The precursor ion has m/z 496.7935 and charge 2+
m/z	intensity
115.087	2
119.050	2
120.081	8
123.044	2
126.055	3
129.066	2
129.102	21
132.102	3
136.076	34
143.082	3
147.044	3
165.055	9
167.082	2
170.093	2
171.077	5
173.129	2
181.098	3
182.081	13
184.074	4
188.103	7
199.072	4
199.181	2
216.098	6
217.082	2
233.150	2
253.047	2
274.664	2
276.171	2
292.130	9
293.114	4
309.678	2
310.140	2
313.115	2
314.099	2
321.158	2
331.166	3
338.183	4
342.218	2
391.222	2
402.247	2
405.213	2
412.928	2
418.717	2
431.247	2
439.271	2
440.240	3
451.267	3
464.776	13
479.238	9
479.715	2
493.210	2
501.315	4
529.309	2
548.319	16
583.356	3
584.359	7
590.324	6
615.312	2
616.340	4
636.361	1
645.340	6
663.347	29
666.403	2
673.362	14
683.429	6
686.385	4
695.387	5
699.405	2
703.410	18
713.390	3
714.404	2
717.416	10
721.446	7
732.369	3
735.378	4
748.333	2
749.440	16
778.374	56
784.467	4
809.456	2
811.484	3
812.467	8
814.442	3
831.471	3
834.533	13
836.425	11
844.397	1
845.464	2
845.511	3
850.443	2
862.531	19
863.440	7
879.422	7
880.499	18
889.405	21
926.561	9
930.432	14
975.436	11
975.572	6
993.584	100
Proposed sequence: FKEKGIGTL (confidence 90%)
PTMs: none | Molecular formula: C46H77N11O13 | Intensity explained: 8% | From protein: Nuclear pore complex protein Nup50 (NUP50, Q9UKX7) | Protein positions: 373-381
Explained peaks:
120.081 → immonium F
132.102 → y1
233.150 → y2
276.171 → b2
405.213 → b3
431.247 → b8++
590.324 → b5
686.385 → b6-NH3
699.405 → y7-H2O
703.410 → b6
717.416 → y7
845.511 → y8

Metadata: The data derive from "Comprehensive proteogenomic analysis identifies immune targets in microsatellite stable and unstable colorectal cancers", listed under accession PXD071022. Material from Homo sapiens was analysed. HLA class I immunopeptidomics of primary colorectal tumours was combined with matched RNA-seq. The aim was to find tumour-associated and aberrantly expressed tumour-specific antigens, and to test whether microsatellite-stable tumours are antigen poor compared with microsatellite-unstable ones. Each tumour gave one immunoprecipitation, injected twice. Experimental condition: material: primary tumor tissue (colon); clinical group: colorectal adenocarcinoma; extract: HLA class I peptides (W6/32 immunoprecipitation). The peptides under study were measured in the absence of a protease digestion step. Instrument | Orbitrap Ascend.